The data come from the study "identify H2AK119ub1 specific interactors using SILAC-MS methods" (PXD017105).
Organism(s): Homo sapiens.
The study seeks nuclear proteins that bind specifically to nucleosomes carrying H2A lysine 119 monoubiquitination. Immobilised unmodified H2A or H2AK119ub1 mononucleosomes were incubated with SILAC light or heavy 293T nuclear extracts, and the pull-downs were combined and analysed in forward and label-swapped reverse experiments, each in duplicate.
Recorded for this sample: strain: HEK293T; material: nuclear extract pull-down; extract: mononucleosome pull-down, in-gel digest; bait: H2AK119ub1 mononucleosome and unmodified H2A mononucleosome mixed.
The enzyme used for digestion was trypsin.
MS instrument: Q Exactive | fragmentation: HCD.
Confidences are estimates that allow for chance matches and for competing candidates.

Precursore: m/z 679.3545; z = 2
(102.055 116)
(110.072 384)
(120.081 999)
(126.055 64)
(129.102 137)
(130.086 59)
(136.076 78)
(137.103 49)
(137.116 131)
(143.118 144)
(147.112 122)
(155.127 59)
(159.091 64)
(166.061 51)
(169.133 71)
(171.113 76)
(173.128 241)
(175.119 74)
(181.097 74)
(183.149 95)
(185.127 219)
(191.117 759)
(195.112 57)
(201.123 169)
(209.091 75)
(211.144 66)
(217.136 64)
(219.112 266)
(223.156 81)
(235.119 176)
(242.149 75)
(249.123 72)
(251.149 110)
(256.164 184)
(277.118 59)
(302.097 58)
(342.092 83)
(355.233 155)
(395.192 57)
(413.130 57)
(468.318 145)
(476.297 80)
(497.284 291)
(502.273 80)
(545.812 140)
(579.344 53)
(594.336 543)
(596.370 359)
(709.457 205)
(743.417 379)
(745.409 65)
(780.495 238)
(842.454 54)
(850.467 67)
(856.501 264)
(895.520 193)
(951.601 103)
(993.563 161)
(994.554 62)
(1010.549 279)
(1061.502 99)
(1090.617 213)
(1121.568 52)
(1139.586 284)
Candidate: AFEDDAIQLVAR[+10.0083], almost certain
Molecular formula: C53[13C]6H94N12[15N]4O20 | Theoretical neutral mass: 1356.6913 Da | Precursor error: +2.3 ppm | Backbone bonds with an ion: 10 of 11 | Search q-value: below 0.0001 | Taxon: Homo sapiens | Order taken from the database: A1-F2
Labelled peaks:
102.055 → E immonium
120.081 → F immonium
143.118 → internal VA-CO
171.113 → internal VA
185.127 → y1+
191.117 → a2+
219.112 → b2+
242.149 → internal IQ
249.123 → internal FE-CO
256.164 → y2+
277.118 → internal FE
302.097 → internal DDA
355.233 → y3+
468.318 → y4+
579.344 → y5-NH3+
596.370 → y5+
709.457 → y6+
780.495 → y7+
895.520 → y8+
1010.549 → y9+
1139.586 → y10+